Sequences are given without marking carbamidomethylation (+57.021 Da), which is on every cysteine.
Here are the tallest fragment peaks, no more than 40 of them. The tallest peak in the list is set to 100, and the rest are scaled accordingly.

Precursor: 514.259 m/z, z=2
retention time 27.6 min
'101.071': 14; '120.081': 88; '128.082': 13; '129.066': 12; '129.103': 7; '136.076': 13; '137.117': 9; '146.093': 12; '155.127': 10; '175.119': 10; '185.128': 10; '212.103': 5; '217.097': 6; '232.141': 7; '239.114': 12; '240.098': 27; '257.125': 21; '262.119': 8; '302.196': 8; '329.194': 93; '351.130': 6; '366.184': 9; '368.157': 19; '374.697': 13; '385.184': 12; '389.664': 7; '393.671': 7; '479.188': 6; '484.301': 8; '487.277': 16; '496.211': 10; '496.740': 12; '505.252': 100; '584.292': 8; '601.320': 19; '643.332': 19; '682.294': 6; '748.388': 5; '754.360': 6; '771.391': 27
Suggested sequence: QQQQWPGR (99%)
PTMs: none
Molecular formula: C44H66N16O13
Explained intensity: 55%
Organism: Homo sapiens
Peak assignments: a(1) at 101.071, y(1) at 175.119, y(2) at 232.141, b(2)-H2O at 239.114, b(2)-NH3 at 240.098, b(2) at 257.125, y(3) at 329.194, b(3)-NH3 at 368.157, b(3) at 385.184, b(4)-NH3 at 496.211, precursor-H2O^2 at 505.252, y(5) at 643.332, b(5)-NH3 at 682.294, y(6)-NH3 at 754.360, y(6) at 771.391

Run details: The sample material stems from Homo sapiens. Conditions of this sample: material: cells; strain: 143B.TK- and its rho0 derivative (mixed); method: SILAC labelling, Q Exactive; silac mix: rho0 cells versus parental 143B.TK- cells. Digestion: trypsin. Fragmentation: HCD.